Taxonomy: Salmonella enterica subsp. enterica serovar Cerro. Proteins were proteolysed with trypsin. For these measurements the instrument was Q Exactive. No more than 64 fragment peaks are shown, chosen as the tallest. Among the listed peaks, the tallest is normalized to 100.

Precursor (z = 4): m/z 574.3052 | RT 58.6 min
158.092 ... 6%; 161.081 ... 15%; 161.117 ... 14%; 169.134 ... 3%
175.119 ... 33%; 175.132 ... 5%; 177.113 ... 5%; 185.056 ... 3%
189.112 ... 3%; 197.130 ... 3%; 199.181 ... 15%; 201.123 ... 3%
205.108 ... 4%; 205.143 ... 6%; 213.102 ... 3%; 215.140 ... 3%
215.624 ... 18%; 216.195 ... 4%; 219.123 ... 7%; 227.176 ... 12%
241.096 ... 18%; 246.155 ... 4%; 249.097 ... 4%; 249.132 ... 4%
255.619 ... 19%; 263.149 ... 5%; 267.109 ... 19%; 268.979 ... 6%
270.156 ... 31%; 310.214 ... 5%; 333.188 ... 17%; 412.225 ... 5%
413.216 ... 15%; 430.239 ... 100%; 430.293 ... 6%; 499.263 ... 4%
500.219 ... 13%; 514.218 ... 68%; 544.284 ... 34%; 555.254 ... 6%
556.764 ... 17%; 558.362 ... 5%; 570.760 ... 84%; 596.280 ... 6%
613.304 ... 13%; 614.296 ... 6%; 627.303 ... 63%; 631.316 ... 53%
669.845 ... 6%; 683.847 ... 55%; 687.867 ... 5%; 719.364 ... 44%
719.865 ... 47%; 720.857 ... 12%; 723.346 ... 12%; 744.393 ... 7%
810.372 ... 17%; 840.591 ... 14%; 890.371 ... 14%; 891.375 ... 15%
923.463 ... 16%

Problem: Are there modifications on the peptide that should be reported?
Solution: Yes, modified as follows: oxidation on M4.

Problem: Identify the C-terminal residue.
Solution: Arginine (R).

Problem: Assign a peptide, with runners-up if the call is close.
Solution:
- HEFM(+15.99)TVEHLLLALLSNPSAR, 0.99

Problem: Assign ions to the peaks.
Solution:
158.09  y1-NH3
175.12  y1
199.18  internal-LL-CO
201.12  internal-TV
215.62  y4++
227.18  internal-LL
246.16  y2
249.10  b2-H2O
267.11  b2
333.19  y3
413.22  y4-NH3
430.24  y4
514.22  b8++
544.28  y5
570.76  b9++
613.30  y6-H2O
627.30  b10++
631.32  y6
683.85  b11++
719.36  b12++
719.87  b12++ 13C
744.39  y7
890.37  b7
891.38  b7 13C

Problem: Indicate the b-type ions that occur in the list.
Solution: b2, b7, b8, b9, b10, b11 and b12.